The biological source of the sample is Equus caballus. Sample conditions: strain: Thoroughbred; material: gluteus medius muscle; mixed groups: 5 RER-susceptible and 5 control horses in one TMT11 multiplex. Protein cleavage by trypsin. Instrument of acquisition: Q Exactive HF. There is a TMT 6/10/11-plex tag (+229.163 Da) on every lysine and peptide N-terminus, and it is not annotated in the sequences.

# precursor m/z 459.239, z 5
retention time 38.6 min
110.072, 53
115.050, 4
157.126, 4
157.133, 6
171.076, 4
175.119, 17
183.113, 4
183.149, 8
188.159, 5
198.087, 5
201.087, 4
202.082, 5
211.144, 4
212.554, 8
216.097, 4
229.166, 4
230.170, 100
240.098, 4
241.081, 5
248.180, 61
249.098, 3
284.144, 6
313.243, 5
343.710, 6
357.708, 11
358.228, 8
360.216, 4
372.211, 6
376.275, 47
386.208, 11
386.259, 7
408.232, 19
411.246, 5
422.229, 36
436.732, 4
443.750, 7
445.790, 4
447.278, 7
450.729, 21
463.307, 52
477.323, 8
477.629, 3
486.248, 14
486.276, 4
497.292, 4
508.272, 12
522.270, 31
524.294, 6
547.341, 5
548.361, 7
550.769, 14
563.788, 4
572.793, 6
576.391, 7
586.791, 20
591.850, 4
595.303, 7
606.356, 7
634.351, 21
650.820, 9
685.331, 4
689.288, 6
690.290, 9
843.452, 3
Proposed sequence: RQAEEAEEQSNTNLSK (secure, 99%)
Modifications: only the fixed ones
Monoisotopic mass: 2291.1759 Da
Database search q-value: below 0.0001
Order taken from the database: R1-E4, A6-E7, S10-N13
Peak identities: 376.28 (y1 +K); 463.31 (y2 +S); 576.39 (y3 +L); 357.71 (b4^2); 843.45 (b5 +E); 422.23 (b5^2); 522.27 (b7^2 +AE); 586.79 (b8^2 +E); 650.82 (b9^2 +Q); 685.33 (b10-18^2); 230.17 (intact tag)